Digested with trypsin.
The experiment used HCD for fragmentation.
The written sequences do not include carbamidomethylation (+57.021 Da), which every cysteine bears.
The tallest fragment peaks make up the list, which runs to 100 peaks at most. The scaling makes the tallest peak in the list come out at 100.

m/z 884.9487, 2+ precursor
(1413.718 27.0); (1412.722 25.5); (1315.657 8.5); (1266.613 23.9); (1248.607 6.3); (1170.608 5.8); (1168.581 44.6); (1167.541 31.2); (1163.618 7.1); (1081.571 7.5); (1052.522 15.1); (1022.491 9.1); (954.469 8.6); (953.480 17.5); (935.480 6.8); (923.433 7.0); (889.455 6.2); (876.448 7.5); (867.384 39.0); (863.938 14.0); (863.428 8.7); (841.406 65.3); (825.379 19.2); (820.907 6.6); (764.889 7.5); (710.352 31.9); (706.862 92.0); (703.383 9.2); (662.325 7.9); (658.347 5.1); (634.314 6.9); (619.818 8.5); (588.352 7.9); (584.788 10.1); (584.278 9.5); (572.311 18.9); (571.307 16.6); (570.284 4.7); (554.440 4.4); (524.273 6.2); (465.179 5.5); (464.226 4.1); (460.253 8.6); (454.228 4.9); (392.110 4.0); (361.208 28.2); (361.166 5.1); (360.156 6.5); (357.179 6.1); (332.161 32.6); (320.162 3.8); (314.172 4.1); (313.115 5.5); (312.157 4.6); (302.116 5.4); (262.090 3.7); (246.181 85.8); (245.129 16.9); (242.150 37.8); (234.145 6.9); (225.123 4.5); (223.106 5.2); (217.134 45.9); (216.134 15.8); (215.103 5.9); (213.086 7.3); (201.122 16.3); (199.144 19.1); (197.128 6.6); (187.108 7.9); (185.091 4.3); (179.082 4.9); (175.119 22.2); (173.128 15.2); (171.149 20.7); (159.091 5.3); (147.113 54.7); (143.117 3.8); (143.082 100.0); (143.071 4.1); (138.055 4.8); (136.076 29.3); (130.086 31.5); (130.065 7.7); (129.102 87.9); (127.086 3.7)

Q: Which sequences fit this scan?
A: [+43.0058]-VVDPFSKKDWYDVK
Confidence in the match: almost certain, 99%
Not ruled out: none

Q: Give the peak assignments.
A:
y1-H2O 129.10
y1-NH3 130.09
immonium Y 136.08
b1 143.08
y1 147.11
immonium W 159.09
int DP-CO 185.09
int VD-CO 187.11
int DP 213.09
int VD 215.10
int SK 216.13
int PF-CO 217.13
b2 242.15
int PF 245.13
y2 246.18
int DW 302.12
int VDP 312.16
int PFS 332.16
b3 357.18
int DPF 360.16
y3 361.21
b4 454.23
int PFSK 460.25
int DWY 465.18
y4 524.27
int PFSKK 588.35
y10++ 658.35
int PFSKKD 703.38
y11++ 706.86
y5 710.35
y6 825.38
precursor-NH3++ 876.45
y7 953.48
y8 1081.57
y10 1315.66
y11 1412.72
y11 iso1 1413.72

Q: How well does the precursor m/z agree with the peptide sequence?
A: By calculation the m/z is 884.9489, which means an error of -0.2 ppm.

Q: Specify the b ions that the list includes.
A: b1, b2, b3 and b4.